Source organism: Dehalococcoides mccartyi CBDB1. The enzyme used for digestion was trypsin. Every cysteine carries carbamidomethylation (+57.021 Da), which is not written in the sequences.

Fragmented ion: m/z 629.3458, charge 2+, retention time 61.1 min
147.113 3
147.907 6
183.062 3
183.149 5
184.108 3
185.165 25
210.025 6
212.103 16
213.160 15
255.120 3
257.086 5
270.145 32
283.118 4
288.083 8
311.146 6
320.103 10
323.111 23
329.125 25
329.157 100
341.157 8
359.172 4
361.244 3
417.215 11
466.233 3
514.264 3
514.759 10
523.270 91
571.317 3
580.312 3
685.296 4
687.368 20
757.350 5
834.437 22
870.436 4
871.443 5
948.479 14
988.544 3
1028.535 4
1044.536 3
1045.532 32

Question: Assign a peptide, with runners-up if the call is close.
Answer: VLPNFGPGDTIK 0.99

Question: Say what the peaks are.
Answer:
147.11  y1
184.11  PN-CO internal
185.17  a2
212.10  PN internal
213.16  b2
359.17  PNF internal
361.24  y3
466.23  y9-NH3^2
514.26  y10-H2O^2
514.76  y10-NH3^2
523.27  y10^2
687.37  y7
834.44  y8
948.48  y9
1045.53  y10

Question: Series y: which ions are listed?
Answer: y1, y3, y7, y8, y9 and y10.

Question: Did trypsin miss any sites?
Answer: No missed sites.

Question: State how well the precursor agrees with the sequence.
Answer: The mass error is +0.4 ppm, as the calculated m/z is 629.3455.

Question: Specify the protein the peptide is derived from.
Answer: Large ribosomal subunit protein bL19 (rplS, Q3ZZA7), residues 29 to 40.